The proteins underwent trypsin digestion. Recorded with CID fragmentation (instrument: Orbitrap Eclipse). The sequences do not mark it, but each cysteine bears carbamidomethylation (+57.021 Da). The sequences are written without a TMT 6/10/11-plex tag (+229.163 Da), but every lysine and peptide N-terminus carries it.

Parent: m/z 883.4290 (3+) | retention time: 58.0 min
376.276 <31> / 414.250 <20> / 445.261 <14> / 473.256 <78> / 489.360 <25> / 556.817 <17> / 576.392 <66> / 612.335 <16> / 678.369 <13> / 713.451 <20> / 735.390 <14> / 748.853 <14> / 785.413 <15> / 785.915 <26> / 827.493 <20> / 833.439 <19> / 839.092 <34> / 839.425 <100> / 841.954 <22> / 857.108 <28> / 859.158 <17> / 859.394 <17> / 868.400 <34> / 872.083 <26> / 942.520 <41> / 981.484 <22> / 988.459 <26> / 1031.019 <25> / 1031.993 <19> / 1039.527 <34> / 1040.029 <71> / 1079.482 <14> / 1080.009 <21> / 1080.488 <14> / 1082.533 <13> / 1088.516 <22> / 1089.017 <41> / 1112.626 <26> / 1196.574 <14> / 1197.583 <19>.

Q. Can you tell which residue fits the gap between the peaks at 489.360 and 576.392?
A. The separation is 87.032, consistent with serine (S) at residue mass 87.032.

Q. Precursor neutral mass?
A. The calculation (m/z − 1.00728) × 3 returns 2647.265 Da.

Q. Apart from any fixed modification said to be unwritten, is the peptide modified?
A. Yes, the following: phosphorylation on S4.

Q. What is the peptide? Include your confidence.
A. NEPS[+79.9663]NDITNNQGIDNHSLK (prob. 99%)

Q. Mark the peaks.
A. y(1) = 376.276, y(5)(2+) = 414.250, a(2) = 445.261, b(2) = 473.256, y(2) = 489.360, y(8)(2+) = 556.817, y(3) = 576.392, y(9)-NH3(2+) = 612.335, y(4) = 713.451, y(12)(2+) = 785.413, y(12)(2+) isotope = 785.915, y(5) = 827.493, y(13)-NH3(2+) = 833.439, y(13)(2+) = 841.954, b(6)-H3PO4 = 868.400, y(6) = 942.520, b(7)-H3PO4 = 981.484, y(17)-H3PO4(2+) = 1039.527, y(17)-H3PO4(2+) isotope = 1040.029, y(17)-NH3(2+) = 1080.009, b(8)-H3PO4 = 1082.533, y(17)(2+) = 1088.516, y(17)(2+) isotope = 1089.017, y(8) = 1112.626, b(9)-H3PO4 = 1196.574, b(9)-H3PO4 isotope = 1197.583

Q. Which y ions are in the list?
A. y1, y2, y3, y4, y5, y6, y8, y12, y13 and y17.

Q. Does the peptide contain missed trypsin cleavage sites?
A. The peptide contains none.